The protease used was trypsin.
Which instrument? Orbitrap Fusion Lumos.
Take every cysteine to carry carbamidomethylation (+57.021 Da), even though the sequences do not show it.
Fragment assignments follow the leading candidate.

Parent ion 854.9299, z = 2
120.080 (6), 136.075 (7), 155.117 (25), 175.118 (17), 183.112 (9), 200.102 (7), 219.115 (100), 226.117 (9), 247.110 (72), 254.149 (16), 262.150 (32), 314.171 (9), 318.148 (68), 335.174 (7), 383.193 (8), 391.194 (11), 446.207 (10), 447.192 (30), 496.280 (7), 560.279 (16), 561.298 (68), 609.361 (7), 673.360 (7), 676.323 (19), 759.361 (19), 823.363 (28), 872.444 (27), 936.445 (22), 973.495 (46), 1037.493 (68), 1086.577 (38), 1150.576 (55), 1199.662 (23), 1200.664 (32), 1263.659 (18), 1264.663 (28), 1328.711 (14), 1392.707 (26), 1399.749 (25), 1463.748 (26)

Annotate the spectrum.
* 175.118 = y1+ +R
* 262.150 = y2+ +S
* 391.194 = y3+ +E
* 561.298 = y5+ +GL
* 676.323 = y6+ +D
* 823.363 = y7+ +M(ox)
* 936.445 = y8+ +L
* 1037.493 = y9+ +T
* 1150.576 = y10+ +L
* 1263.659 = y11+ +L
* 247.110 = b2+ +M(ox)V
* 318.148 = b3+ +A
* 446.207 = b4+ +Q
* 759.361 = y7-CH4SO+
* 872.444 = y8-CH4SO+
* 973.495 = y9-CH4SO+
* 1086.577 = y10-CH4SO+
* 1199.662 = y11-CH4SO+
* 183.112 = b2-CH4SO+
* 254.149 = b3-CH4SO+
* 219.115 = a2+
* 200.102 = AQ internal
* 1200.664 = y11-CH4SO+ isotope

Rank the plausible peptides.
M(ox)VAQLLTLM(ox)DGLESR
How sure: very strong

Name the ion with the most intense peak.
m/z 219.115, ion a2+, the first 2 residues (MV), charge 1+, minus CO.